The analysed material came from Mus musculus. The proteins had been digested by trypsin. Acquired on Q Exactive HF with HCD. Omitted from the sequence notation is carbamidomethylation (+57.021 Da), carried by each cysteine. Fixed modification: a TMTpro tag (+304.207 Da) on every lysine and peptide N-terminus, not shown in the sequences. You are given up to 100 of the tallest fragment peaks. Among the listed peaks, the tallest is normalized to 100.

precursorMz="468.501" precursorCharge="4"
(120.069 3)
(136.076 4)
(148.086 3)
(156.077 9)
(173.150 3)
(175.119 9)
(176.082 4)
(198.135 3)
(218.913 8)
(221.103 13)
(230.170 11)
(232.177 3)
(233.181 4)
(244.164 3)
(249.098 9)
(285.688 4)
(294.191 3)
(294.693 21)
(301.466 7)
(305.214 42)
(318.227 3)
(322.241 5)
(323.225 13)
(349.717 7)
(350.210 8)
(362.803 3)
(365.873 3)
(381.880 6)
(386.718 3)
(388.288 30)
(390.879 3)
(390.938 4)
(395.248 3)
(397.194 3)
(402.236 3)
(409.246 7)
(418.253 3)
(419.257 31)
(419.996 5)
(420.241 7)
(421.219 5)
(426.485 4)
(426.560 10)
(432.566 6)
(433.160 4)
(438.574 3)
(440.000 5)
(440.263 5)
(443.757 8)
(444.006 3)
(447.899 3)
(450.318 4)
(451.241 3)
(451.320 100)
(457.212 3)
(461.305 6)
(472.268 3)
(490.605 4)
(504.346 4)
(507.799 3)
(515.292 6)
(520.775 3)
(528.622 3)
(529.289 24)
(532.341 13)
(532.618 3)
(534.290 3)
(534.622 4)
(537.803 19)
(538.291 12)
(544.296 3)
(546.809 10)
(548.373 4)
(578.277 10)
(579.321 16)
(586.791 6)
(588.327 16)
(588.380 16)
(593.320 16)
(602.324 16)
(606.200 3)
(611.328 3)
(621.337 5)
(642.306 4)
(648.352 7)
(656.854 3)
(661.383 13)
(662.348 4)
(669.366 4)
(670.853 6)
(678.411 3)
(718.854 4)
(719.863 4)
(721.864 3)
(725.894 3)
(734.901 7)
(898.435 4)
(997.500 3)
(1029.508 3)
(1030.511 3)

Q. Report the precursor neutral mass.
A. Result 1869.975 Da; calc: (m/z − 1.00728) × 4.

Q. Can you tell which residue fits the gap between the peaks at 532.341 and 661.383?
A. A residue mass of 129.043, that of glutamate (E), matches the observed gap of 129.042.

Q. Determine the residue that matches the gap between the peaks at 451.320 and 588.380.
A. It works out to 137.060, which fits histidine (H) (residue mass 137.059).

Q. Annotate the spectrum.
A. 451.320 = y1 | 305.214 = cleaved tag | 419.257 = b1 | 529.289 = b7-H3PO4++ | 294.693 = y2++ | 588.380 = y2 | 593.320 = b8-H3PO4++ | 661.383 = b3 | 532.341 = b2 | 578.277 = b7++ | 350.210 = y3-NH3++ | 443.757 = b5-H3PO4++ | 409.246 = b4++ | 621.337 = y8-H3PO4++ | 642.306 = b8++ | 504.346 = a2 | 472.268 = b6-H3PO4++ | 444.006 = prec-H3PO4++++

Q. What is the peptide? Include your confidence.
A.
1. NLERS[+79.9663]GNQHK (prob. 0.99)

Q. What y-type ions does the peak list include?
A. y1 and y2.

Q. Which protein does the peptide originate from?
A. Outer dense fiber protein 2 (Odf2, A3KGV1), residues 369 to 378 (shared; other genes: 1).

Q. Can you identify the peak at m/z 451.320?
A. m/z 451.320: y1, the last residue (K), charge 1+.

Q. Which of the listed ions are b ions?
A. b1, b2, b3, b4, b7 and b8.